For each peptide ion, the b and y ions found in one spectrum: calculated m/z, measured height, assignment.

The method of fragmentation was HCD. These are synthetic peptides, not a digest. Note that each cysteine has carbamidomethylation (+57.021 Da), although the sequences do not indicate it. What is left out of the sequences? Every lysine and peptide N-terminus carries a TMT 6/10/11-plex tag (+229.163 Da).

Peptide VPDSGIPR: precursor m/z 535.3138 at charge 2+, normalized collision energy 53
741.389[0.065] (y7)
685.372[0.143] (b5)
644.336[0.052] (y6)
628.350[0.130] (b4)
541.318[0.312] (b3)
529.309[0.688] (y5)
385.256[0.039] (y3)
329.239[1.000] (b1)
272.172[0.688] (y2)
175.119[0.805] (y1)

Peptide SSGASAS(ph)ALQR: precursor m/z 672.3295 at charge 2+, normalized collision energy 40
690.362[0.130] (b6)
619.325[0.300] (b5)
532.293[0.300] (b4)
487.299[0.200] (y4)
461.256[0.100] (b3)
404.234[0.130] (b2)
317.202[0.300] (b1)
303.178[0.140] (y2)
175.119[1.000] (y1)

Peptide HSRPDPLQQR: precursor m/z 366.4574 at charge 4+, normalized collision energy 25
641.373[0.040] (y5)
544.320[0.020] (y4)
516.793[0.150] (b7++)
460.251[1.000] (b6++)
431.236[0.620] (y3)
430.237[0.020] (b9+++)
411.725[0.980] (b5++)
387.551[0.030] (b8+++)
354.211[0.020] (b4++)
307.170[0.040] (b6+++)
305.685[0.020] (b3++)
303.178[0.200] (y2)
274.819[0.600] (b5+++)
184.118[0.030] (b1++)
175.119[0.130] (y1)

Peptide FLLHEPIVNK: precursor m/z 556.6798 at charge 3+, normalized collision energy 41
869.508[0.050] (b5)
799.524[0.180] (y5)
740.466[0.090] (b4)
702.471[0.100] (y4)
603.407[0.930] (b3)
589.387[0.460] (y3)
490.323[1.000] (b2)
483.784[0.120] (b6++)
435.258[0.090] (b5++)
400.266[0.010] (y5++)
377.239[0.230] (b1)
376.276[0.160] (y1)
370.736[0.120] (b4++)

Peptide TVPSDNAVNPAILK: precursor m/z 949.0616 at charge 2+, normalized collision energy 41
1467.837[0.010] (y12)
1295.679[0.020] (b11)
1168.725[0.010] (y9)
1127.589[0.100] (b9)
1013.547[0.070] (b8)
983.645[0.020] (y7)
914.478[0.200] (b7)
884.577[0.090] (y6)
843.441[0.160] (b6)
770.534[0.370] (y5)
729.398[0.250] (b5)
673.481[0.040] (y4)
614.371[0.040] (b4)
602.444[0.150] (y3)
489.360[0.340] (y2)
430.286[0.610] (b2)
376.276[0.420] (y1)
331.218[1.000] (b1)

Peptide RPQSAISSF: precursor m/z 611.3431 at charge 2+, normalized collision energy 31
1056.600[0.160] (b8)
969.568[0.390] (b7)
882.536[0.630] (b6)
836.415[0.130] (y8)
769.452[0.430] (b5)
698.415[0.060] (b4)
528.804[0.900] (b8++)
485.288[1.000] (b7++)
453.234[0.020] (y4)
441.772[0.760] (b6++)
386.271[0.270] (b1)
385.230[0.530] (b5++)
349.711[0.120] (b4++)
340.150[0.170] (y3)
253.118[0.590] (y2)
166.086[0.570] (y1)

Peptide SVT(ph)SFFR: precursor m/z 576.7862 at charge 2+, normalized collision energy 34
978.453[0.040] (b6)
831.385[0.060] (b5)
597.285[0.020] (b3)
556.288[0.720] (y4)
469.256[0.110] (y3)
416.271[0.200] (b2)
322.187[0.260] (y2)
317.202[0.260] (b1)
175.119[1.000] (y1)

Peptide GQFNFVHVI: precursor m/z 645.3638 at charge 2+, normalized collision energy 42
922.498[0.220] (b6)
823.430[0.650] (b5)
676.362[1.000] (b4)
562.319[0.230] (b3)
530.282[0.010] (b7++)
415.250[0.340] (b2)
368.229[0.070] (y3)
287.192[0.060] (b1)
231.170[0.070] (y2)

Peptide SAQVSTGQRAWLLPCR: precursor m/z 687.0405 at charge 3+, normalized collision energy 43
1357.716[0.010] (y11)
1199.647[0.020] (y9)
988.526[0.030] (b8)
943.001[0.030] (b15++)
915.487[0.180] (y7)
871.960[0.030] (y15++)
860.468[0.050] (b7)
844.450[0.120] (y6)
836.441[0.010] (y14++)
814.460[0.050] (b13++)
803.446[0.060] (b6)
772.412[0.020] (y13++)
757.917[0.160] (b12++)
722.878[0.030] (y12++)
702.398[0.160] (b5)
701.375[0.230] (b11++)
679.362[0.050] (y11++)
658.370[0.170] (y5)
628.838[0.030] (y10++)
615.366[0.250] (b4)
608.336[0.110] (b10++)
600.327[0.020] (y9++)
572.817[0.130] (b9++)
545.286[0.230] (y4)
536.298[0.020] (y8++)
516.298[0.660] (b3)
458.247[0.010] (y7++)
432.202[0.630] (y3)
388.239[0.310] (b2)
335.150[0.080] (y2)
317.202[0.310] (b1)
216.605[0.020] (y3++)
175.119[1.000] (y1)

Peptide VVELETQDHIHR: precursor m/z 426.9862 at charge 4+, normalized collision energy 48
805.406[0.010] (y6)
677.348[0.070] (y5)
670.434[0.010] (b4)
562.321[0.200] (y4)
557.350[0.310] (b3)
428.307[0.500] (b2)
425.262[0.190] (y3)
329.239[1.000] (b1)
312.178[0.280] (y2)
281.664[0.050] (y4++)
175.119[0.470] (y1)

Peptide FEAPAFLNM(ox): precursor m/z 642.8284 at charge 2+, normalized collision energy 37
1119.604[0.030] (b8)
1005.561[0.070] (b7)
892.477[0.570] (b6)
745.408[1.000] (b5)
674.371[0.150] (b4)
577.318[0.690] (b3)
506.281[0.410] (b2)
393.180[0.020] (y3)
377.239[0.100] (b1)
280.096[0.270] (y2)
166.053[0.270] (y1)

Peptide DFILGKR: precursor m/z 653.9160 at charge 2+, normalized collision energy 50
962.635[0.080] (y6)
815.566[0.020] (y5)
775.455[0.030] (b5)
718.434[0.080] (b4)
702.482[0.050] (y4)
605.350[0.310] (b3)
589.398[0.030] (y3)
532.377[0.020] (y2)
492.266[0.710] (b2)
345.197[1.000] (b1)
175.119[0.430] (y1)

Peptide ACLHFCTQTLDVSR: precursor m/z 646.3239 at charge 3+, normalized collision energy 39
1363.642[0.010] (y11)
1226.583[0.110] (y10)
1079.515[0.190] (y9)
1018.480[0.020] (b6)
919.484[0.220] (y8)
858.449[0.050] (b5)
818.437[0.110] (y7)
788.876[0.030] (b11++)
711.381[0.290] (b4)
690.378[0.250] (y6)
682.325[0.020] (y11++)
674.821[0.010] (b9++)
624.297[0.040] (b8++)
589.330[0.130] (y5)
574.322[1.000] (b3)
509.744[0.140] (b6++)
476.246[0.160] (y4)
461.238[0.770] (b2)
429.728[0.190] (b5++)
361.219[0.630] (y3)
356.194[0.980] (b4++)
301.207[0.110] (b1)
262.151[0.100] (y2)
175.119[0.290] (y1)

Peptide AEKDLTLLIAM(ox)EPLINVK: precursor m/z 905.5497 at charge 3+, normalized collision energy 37
1526.956[0.062] (b10)
1455.919[0.062] (b9)
1342.835[0.125] (b8)
1259.723[0.031] (y9)
1229.751[0.156] (b7)
1116.667[0.125] (b6)
1041.651[0.094] (y7)
1015.619[0.062] (b5)
912.608[0.562] (y6)
902.535[0.156] (b4)
902.021[0.094] (b12++)
837.499[0.062] (b11++)
815.555[0.062] (y5)
763.982[0.344] (b10++)
728.463[0.438] (b9++)
702.471[0.219] (y4)
671.921[1.000] (b8++)
615.379[0.875] (b7++)
589.387[0.438] (y3)
558.837[0.438] (b6++)
508.313[0.094] (b5++)
475.344[0.250] (y2)
456.808[0.094] (y6++)
451.771[0.281] (b4++)
376.276[0.844] (y1)
301.207[0.062] (b1)